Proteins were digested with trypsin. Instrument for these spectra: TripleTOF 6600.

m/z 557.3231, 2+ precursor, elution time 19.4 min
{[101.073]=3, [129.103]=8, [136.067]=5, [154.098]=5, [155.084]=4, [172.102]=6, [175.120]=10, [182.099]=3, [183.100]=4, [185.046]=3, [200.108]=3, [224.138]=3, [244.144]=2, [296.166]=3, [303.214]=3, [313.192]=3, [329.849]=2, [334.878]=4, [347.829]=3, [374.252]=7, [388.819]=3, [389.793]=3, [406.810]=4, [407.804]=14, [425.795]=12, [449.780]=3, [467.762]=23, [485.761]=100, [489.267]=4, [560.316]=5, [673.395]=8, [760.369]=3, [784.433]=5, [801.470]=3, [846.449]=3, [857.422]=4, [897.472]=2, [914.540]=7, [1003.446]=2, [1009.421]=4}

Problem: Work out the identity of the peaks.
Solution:
175.120 y1
296.166 b3-NH3
313.192 b3
374.252 y3
560.316 y5
673.395 y6
784.433 y7-NH3
801.470 y7
914.540 y8

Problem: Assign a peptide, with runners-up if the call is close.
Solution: {"QAIQLADKAR": 0.99}

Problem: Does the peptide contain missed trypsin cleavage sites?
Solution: 1: after K8.

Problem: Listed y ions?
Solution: y1, y3, y5, y6, y7 and y8.

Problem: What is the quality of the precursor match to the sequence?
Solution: Since the calculated m/z is 557.3224, the error works out to +1.3 ppm.

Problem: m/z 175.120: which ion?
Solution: m/z 175.120 is due to y1, that is, the last residue (R), charge 1+.